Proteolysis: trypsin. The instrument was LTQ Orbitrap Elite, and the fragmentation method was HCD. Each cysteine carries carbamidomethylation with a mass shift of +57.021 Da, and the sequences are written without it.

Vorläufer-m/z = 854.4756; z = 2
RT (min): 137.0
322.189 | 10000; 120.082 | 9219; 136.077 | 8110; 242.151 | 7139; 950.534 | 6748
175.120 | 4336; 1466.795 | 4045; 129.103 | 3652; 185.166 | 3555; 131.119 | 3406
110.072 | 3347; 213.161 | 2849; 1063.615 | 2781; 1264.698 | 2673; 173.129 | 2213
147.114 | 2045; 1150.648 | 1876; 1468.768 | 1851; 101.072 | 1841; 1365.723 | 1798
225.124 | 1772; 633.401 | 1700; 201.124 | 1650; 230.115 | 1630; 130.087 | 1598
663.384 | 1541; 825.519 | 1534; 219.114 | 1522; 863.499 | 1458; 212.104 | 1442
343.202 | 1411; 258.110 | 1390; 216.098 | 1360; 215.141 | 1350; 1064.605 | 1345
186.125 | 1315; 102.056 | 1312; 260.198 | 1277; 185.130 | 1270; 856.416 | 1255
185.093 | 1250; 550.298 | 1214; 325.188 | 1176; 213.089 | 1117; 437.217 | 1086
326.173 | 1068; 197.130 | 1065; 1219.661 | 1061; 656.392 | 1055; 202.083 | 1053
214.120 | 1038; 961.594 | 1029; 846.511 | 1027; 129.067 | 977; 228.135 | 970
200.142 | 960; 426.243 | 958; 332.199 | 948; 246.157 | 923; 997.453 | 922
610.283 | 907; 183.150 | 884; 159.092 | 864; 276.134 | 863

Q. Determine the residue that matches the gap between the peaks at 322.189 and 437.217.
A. Peak-to-peak difference 115.028; matches aspartate (D), residue mass 115.027.

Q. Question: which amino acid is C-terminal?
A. Arginine (R)

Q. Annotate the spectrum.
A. 322.19 y2, 120.08 immonium F, 242.15 b2, 950.53 y8, 175.12 y1, 1466.80 y13, 1063.62 y9, 1264.70 y11, 173.13 SI-CO internal, 1150.65 y10, 101.07 immonium Q, 1365.72 y12, 225.12 b2-NH3, 201.12 SI internal, 230.12 QT internal, 663.38 y5, 863.50 y7, 212.10 QT-H2O internal, 343.20 b3, 216.10 TN internal, 550.30 y4, 325.19 b3-H2O, 437.22 y3, 326.17 b3-NH3, 202.08 NS internal, 426.24 b4-H2O

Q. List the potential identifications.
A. IQTTNSISSIIIDFR, 99%

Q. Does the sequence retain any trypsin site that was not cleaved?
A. No site was missed.

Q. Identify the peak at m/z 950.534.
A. The peak at m/z 950.534 is the ion y8, which here means the last 8 residues (SSIIIDFR), charge 1+.

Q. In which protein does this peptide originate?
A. Cystathionine beta-synthase (CYS4, Q59T95), residues 410 to 424.

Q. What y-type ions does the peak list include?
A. y1, y2, y3, y4, y5, y7, y8, y9, y10, y11, y12 and y13.